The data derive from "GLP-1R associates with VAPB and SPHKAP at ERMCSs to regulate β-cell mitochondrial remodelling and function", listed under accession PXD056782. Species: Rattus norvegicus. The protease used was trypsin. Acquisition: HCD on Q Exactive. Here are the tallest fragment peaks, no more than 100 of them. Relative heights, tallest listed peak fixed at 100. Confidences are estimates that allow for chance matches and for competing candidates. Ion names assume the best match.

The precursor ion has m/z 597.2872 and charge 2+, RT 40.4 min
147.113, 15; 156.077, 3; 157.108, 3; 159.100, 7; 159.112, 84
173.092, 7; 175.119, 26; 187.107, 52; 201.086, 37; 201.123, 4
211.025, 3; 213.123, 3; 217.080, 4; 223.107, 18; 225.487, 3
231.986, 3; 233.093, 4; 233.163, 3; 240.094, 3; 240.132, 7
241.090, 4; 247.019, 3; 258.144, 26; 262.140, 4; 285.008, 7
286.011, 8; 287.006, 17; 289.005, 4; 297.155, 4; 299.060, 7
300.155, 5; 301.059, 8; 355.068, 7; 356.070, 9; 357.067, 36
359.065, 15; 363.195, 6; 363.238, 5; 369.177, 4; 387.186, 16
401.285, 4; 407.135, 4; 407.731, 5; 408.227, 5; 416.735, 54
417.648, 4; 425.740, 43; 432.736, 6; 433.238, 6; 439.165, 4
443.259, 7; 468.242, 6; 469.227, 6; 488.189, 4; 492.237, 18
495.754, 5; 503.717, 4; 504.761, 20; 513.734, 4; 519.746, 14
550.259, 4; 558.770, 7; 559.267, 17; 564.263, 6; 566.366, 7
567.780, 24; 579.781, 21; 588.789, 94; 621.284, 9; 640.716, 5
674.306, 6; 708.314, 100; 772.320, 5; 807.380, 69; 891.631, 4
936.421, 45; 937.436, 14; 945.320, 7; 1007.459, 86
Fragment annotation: y1-18 at 157.108; a2 at 159.112; internal AE-28 at 173.092; y1 at 175.119; b2 at 187.107; internal AE at 201.086; internal SE at 217.080; b3-18 at 240.132; b3 at 258.144; internal VAE at 300.155; y3 at 363.195; b4-18 at 369.177; b4 at 387.186; b5-18 at 468.242; y4 at 492.237; y5 at 621.284; y6 at 708.314; y7 at 807.380; y8 at 936.421; y9 at 1007.459
Likeliest peptide: SVAEVSEESTR
Posterior probability: 99%
PTMs: none; Monoisotopic mass: 1192.5572 Da; Backbone bonds with an ion: 8 of 10; From protein: Serine/threonine-protein kinase RIO2 (Riok2, A6KB61); Protein positions: 412-422; Protein's organism: Rattus norvegicus; Order taken from the database: S1-V2, S9-T10